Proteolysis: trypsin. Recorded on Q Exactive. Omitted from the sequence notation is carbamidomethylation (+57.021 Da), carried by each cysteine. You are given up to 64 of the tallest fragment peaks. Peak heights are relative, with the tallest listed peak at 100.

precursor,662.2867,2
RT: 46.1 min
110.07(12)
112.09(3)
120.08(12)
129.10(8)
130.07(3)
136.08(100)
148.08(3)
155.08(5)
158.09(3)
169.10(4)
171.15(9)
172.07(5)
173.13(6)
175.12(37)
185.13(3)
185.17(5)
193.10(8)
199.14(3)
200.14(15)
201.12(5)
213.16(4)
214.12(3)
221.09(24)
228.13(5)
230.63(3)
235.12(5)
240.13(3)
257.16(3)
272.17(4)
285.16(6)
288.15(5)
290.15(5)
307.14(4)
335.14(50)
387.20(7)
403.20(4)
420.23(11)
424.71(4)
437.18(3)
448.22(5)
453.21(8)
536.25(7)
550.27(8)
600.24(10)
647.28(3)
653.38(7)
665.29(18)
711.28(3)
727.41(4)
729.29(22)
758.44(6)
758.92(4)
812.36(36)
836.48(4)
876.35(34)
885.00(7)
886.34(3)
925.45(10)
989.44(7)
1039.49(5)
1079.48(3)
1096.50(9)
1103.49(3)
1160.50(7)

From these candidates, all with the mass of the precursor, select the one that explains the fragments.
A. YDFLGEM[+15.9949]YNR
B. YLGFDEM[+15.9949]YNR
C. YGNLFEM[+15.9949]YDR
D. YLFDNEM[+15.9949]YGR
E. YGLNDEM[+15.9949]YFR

C, namely YGNLFEM[+15.9949]YDR. Matched b and y ions by option: 2 for A, 2 for B, 12 for C, 2 for D and 6 for E.

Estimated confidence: 0.99
Interpreted peaks: 112.09 (immonium R-NH3), 120.08 (immonium F), 136.08 (immonium Y), 158.09 (y1-NH3), 172.07 (internal GN), 175.12 (y1), 193.10 (a2), 200.14 (internal NL-CO), 221.09 (b2), 228.13 (internal NL), 285.16 (internal GNL), 290.15 (y2), 307.14 (a3), 335.14 (b3), 420.23 (a4), 448.22 (b4), 453.21 (y3), 536.25 (y4-CH4SO), 600.24 (y4), 665.29 (y5-CH4SO), 711.28 (y5-H2O), 729.29 (y5), 812.36 (y6-CH4SO), 876.35 (y6), 925.45 (y7-CH4SO), 989.44 (y7), 1096.50 (y9-CH4SO), 1103.49 (y8), 1160.50 (y9)